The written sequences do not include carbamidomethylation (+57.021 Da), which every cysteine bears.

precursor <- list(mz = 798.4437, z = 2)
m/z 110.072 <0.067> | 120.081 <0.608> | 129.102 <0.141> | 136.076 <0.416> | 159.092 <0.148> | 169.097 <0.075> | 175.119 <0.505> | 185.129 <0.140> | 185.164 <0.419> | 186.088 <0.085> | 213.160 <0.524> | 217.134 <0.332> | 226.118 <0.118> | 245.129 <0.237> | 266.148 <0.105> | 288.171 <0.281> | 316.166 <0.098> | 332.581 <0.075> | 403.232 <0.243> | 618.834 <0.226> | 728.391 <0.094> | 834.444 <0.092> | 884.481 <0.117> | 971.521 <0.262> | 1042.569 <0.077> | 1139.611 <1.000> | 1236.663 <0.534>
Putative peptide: LVFPPASGVLPDLDR (prob. 99%)
Modified residues: none; Molecular formula: C74H118N18O21; Bonds covered: 9 of 14; Precursor neutral mass: 1594.873 Da; Residues whose order the peaks leave open: L1-V2, G8-V9, L10-D12, L13-D14
Fragment ions:
m/z 110.072 <0.067> (unknown) | 120.081 <0.608> (F immonium) | 129.102 <0.141> (unknown) | 136.076 <0.416> (unknown) | 159.092 <0.148> (unknown) | 169.097 <0.075> (internal-PA) | 175.119 <0.505> (y1) | 185.129 <0.140> (unknown) | 185.164 <0.419> (a2) | 186.088 <0.085> (unknown) | 213.160 <0.524> (b2) | 217.134 <0.332> (internal-FP-CO) | 226.118 <0.118> (unknown) | 245.129 <0.237> (internal-FP) | 266.148 <0.105> (internal-PPA) | 288.171 <0.281> (unknown) | 316.166 <0.098> (unknown) | 332.581 <0.075> (unknown) | 403.232 <0.243> (y3) | 618.834 <0.226> (y12++) | 728.391 <0.094> (y6) | 834.444 <0.092> (unknown) | 884.481 <0.117> (y8) | 971.521 <0.262> (y9) | 1042.569 <0.077> (y10) | 1139.611 <1.000> (y11) | 1236.663 <0.534> (y12)

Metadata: The analysed material came from Microbacterium sp. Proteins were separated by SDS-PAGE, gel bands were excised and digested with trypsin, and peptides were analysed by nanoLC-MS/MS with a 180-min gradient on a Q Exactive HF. The sample: strain: HG3. Proteins were proteolysed with trypsin. What were the spectra measured on? Q Exactive HF.